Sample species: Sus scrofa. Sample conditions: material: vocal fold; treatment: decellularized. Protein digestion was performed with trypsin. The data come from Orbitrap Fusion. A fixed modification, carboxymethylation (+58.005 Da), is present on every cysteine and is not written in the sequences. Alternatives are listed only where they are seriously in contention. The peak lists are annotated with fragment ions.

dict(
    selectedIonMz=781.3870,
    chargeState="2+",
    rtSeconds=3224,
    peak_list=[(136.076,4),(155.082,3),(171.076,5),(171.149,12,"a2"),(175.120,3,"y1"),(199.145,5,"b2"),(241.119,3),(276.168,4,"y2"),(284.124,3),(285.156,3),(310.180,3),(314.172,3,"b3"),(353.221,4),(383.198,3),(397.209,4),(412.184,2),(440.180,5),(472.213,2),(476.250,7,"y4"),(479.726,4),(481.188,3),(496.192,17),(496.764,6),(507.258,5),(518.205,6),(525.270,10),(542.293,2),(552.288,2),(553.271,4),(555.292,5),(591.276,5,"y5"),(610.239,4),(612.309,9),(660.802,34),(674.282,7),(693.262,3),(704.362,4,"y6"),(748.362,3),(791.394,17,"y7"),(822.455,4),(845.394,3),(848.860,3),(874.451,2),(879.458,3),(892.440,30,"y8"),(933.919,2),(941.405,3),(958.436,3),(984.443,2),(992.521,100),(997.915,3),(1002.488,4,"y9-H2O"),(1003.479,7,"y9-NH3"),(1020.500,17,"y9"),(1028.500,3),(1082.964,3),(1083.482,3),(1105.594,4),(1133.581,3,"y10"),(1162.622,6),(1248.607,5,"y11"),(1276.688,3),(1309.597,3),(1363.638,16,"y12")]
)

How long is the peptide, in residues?
Its length is 14 residues.

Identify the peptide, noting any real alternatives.
VVDS[Formyl]LQTSLDAETR
Confidence: probable

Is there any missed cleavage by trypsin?
No.